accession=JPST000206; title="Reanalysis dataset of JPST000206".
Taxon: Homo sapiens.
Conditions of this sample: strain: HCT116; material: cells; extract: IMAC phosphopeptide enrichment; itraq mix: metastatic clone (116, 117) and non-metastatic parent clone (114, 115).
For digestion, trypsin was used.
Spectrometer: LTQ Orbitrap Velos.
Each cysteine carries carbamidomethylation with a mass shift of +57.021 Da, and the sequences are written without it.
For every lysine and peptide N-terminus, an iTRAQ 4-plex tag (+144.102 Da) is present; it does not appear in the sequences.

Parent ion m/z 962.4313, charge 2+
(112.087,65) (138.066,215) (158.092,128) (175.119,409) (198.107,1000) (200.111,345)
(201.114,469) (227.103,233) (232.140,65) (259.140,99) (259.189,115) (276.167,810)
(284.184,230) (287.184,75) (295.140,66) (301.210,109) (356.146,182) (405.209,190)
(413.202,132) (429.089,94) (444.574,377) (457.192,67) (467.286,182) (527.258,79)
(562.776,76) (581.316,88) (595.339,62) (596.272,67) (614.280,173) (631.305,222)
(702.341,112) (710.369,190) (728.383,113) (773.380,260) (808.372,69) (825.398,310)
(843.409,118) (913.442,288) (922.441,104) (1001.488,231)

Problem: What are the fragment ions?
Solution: y1 (175.12); y2 (276.17); y3 (405.21); y5 (631.31); y6 (702.34); y7 (773.38); y9 (1001.49); b1 (301.21); y1-17 (158.09); y2-17 (259.14); y5-17 (614.28); b3-98 (467.29); b4-98 (595.34); b5-98 (710.37); b6-98 (825.40); b8-98^2+ (527.26); b9-98^2+ (562.78); precursor-98^2+ (913.44); internal-PE (227.10); internal-PEE (356.15); internal-PEET (457.19); imm(R-17) (112.09)

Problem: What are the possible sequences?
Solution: RPS[Phospho]QDDVEAAPEETR
Chance of being right: 99%

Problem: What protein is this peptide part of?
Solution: ATP-dependent DNA helicase Q4 (RECQL4, O94761), residues 25 to 39.

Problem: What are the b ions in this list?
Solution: b1.

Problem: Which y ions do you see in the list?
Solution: y1, y2, y3, y5, y6, y7 and y9.

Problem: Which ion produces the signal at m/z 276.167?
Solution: It is y2 at m/z 276.167: the last 2 residues (TR), charge 1+.